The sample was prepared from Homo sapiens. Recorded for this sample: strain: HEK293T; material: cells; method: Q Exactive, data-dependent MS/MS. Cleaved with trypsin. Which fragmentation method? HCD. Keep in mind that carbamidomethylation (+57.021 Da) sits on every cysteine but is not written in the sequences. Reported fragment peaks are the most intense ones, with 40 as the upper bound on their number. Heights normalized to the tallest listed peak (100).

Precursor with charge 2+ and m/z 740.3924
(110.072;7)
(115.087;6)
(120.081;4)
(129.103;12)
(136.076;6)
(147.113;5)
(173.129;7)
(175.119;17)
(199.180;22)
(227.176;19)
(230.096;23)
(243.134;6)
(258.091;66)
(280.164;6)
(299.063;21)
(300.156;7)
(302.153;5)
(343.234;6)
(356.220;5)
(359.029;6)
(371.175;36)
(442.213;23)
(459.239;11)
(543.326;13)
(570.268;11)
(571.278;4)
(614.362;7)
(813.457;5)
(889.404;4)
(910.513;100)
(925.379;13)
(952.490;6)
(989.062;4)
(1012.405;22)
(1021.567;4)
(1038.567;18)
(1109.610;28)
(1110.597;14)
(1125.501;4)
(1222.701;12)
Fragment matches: 175.119 = y1+ | 230.096 = a2+ | 258.091 = b2+ | 371.175 = b3+ | 442.213 = b4+ | 543.326 = y5+ | 570.268 = b5+ | 614.362 = y6+ | 813.457 = y8+ | 910.513 = y9+ | 1038.567 = y10+ | 1109.610 = y11+ | 1222.701 = y12+
Sequence: PCLAQPAQAPGTLR (confident)
PTMs: only the fixed ones
Chemical formula: C63H106N20O19S
Monoisotopic mass: 1478.7664 Da
Matched intensity: 60%
Protein: Coiled-coil domain-containing protein 28B (CCDC28B, Q9BUN5)